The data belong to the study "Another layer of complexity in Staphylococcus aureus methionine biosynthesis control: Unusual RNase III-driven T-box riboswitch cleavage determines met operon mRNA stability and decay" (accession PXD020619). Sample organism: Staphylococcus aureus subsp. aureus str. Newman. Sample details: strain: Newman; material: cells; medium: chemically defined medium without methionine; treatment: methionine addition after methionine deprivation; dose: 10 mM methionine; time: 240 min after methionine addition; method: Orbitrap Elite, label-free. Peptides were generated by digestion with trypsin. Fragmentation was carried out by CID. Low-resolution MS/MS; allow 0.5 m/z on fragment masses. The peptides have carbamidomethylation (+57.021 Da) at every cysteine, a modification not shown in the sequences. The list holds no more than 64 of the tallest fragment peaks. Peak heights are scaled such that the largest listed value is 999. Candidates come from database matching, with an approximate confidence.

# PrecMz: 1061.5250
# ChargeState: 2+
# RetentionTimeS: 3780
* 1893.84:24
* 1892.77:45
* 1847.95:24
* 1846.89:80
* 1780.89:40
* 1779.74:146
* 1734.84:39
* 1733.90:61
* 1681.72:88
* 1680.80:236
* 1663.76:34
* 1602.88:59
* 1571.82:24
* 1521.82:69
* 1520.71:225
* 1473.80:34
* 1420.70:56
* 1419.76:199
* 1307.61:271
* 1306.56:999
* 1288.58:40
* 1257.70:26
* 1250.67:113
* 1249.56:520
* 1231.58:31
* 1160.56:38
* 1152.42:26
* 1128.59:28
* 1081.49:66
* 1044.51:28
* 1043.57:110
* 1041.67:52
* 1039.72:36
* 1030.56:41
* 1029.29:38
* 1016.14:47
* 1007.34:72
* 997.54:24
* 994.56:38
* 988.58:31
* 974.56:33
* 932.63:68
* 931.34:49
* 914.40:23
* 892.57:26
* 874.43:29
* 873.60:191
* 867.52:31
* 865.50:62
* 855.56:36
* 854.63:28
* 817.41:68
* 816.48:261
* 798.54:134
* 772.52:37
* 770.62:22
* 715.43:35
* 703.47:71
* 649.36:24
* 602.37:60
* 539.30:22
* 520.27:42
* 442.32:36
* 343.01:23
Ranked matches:
#1 TKIVCTIGPASESEEMIEK, probability 0.99
Mods: only the fixed ones
Elemental formula: C89H152N22O33S2
Monoisotopic mass: 2121.0334 Da
Explained intensity: 83%
Bonds covered: 14 of 18
Protein: Pyruvate kinase (pyk, Q99TG5)
Residues: 4-22
Taxon: Staphylococcus aureus
Residues the ladder does not order: T1-I3, S13-E14, E18-K19
What each peak is:
* 520.27 = y4
* 649.36 = y5
* 865.50 = y7
* 994.56 = y8
* 1081.49 = y9
* 1152.42 = y10
* 1249.56 = y11
* 1306.56 = y12
* 1419.76 = y13
* 1520.71 = y14
* 1680.80 = y15
* 1779.74 = y16
* 442.32 = b4
* 602.37 = b5
* 703.47 = b6
* 816.48 = b7
* 873.60 = b8
* 1041.67 = b10
* 1128.59 = b11
* 1257.70 = b12
* 1473.80 = b14
* 1602.88 = b15
* 1733.90 = b16
* 1846.89 = b17
* 1231.58 = y11-H2O
* 1288.58 = y12-H2O
* 1663.76 = y15-NH3
* 798.54 = b7-H2O
* 855.56 = b8-H2O
* 817.41 = b7 M+1
* 874.43 = b8 M+1
* 1250.67 = y11 M+1
* 1307.61 = y12 M+1
* 1420.70 = y13 M+1
* 1521.82 = y14 M+1
* 1681.72 = y15 M+1
* 1734.84 = b16 M+1
* 1780.89 = y16 M+1
* 1847.95 = b17 M+1